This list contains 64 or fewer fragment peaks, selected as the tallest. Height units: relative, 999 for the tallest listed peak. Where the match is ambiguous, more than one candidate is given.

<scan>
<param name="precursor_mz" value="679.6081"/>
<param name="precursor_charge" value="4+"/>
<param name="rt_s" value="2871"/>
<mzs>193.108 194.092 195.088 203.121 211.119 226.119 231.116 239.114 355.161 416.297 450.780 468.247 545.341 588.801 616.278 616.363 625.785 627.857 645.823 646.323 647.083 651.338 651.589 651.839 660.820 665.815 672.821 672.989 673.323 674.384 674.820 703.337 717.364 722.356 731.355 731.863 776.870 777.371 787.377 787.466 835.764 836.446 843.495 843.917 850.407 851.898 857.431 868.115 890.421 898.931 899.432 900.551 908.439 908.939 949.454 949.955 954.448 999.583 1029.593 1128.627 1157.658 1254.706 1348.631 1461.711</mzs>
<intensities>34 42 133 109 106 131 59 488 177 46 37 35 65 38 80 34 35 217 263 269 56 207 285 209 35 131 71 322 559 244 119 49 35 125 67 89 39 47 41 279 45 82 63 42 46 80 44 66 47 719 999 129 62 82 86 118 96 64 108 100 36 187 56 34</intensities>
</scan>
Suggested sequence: IPN[+0.9840]THLVMHGSSSVPQELLEEIRK (75%)
Neutral mass: 2714.403 Da
Fragment matches: 355.161 (internal PQE), 416.297 (y3), 450.780 (y7²⁺), 468.247 (internal PQEL), 545.341 (y4), 627.857 (y10²⁺), 651.338 (y23⁴⁺), 651.589 (y23⁴⁺ isotope), 651.839 (y23⁴⁺ 2nd isotope), 672.821 (b13-H2O²⁺), 674.384 (y5), 722.356 (b14-H2O²⁺), 731.355 (b14²⁺), 731.863 (b14²⁺ isotope), 787.466 (y6), 835.764 (y22³⁺), 836.446 (y15²⁺), 843.917 (b16²⁺), 868.115 (y23³⁺), 899.432 (b17-H2O²⁺), 900.551 (y7), 908.439 (b17²⁺), 908.939 (b17²⁺ isotope), 1029.593 (y8), 1157.658 (y9), 1254.706 (y10), 1461.711 (b14)

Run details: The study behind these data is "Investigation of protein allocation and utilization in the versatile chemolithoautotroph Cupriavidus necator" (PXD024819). Taxonomy: Cupriavidus necator H16. Recorded for this sample: strain: H16 (DSM 428); genome: GCA_000009285.2; material: whole cells; setting: chemostat steady state; medium: minimal medium, ammonium limitation (fructose carbon source); dilution rate: 0.25 per hour. Digest: trypsin. MS instrument: Q Exactive HF | fragmentation: HCD.